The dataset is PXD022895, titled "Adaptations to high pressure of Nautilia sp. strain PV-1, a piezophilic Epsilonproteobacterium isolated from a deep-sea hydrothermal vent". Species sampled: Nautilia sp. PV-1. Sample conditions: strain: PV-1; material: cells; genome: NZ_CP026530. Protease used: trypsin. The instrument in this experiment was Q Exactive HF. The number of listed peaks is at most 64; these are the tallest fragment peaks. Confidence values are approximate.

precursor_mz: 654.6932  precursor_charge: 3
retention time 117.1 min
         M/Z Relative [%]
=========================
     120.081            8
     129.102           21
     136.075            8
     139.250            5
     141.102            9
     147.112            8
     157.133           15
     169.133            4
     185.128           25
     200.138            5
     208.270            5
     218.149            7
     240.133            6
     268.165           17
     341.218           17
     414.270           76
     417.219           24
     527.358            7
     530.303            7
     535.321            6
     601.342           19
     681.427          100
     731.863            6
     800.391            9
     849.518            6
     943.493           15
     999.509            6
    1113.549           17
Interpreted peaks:
129.102	y1-H2O
147.112	y1
157.133	a2
185.128	b2
200.138	y2-H2O
218.149	y2
268.165	int. PGI
341.218	y7(2+)
414.270	y4
527.358	y5
535.321	int. PGIPVA
681.427	y7
849.518	y9
999.509	b10
1113.549	b11
Proposed peptide: IAISGLNNTDNPAPGIPVAK
Estimated probability: 90%
Mods: none
Monoisotopic mass: 1961.0582 Da
Mass error: -0.2 ppm
Share of listed intensity explained: 73%
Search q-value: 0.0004
Measured neutral mass: 1961.058 Da